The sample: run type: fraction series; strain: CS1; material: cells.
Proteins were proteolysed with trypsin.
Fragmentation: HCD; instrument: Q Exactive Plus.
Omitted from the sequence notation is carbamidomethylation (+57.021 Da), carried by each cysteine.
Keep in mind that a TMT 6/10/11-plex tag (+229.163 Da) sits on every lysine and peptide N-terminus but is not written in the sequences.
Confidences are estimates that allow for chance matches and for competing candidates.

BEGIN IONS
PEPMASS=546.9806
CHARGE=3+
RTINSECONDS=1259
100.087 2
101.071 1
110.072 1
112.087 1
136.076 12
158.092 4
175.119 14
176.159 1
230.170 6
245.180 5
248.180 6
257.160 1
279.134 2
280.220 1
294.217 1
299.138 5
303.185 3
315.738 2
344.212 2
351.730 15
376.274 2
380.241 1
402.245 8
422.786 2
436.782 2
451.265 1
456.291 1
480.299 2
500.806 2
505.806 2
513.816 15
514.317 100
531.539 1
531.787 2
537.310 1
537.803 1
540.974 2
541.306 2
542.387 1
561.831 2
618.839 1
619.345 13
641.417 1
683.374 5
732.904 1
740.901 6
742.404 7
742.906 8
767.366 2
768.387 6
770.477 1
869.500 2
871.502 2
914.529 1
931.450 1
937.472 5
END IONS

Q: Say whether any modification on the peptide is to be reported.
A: No modifications to list.

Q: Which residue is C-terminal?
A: Arginine (R)

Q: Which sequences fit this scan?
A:
1. KDGLSYDQVR, 99%

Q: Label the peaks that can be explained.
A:
| m/z | ion |
|---|---|
| 351.730 | b2++ |
| 175.119 | y1 |
| 619.345 | b7++ |
| 136.076 | Y immonium |
| 402.245 | y3 |
| 230.170 | whole tag |
| 937.472 | y8 |
| 683.374 | b8++ |
| 158.092 | y1-NH3 |
| 480.299 | b5++ |
| 561.831 | b6++ |
| 541.306 | parent-NH3+++ |
| 767.366 | y6 |
| 436.782 | b4++ |
| 540.974 | parent-H2O+++ |
| 112.087 | R-NH3 immonium |
| 294.217 | b1++ |
| 732.904 | b9++ |
| 380.241 | b3++ |
| 101.071 | Q immonium |
| 257.160 | y2-NH3 |

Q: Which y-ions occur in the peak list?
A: y1, y3, y6 and y8.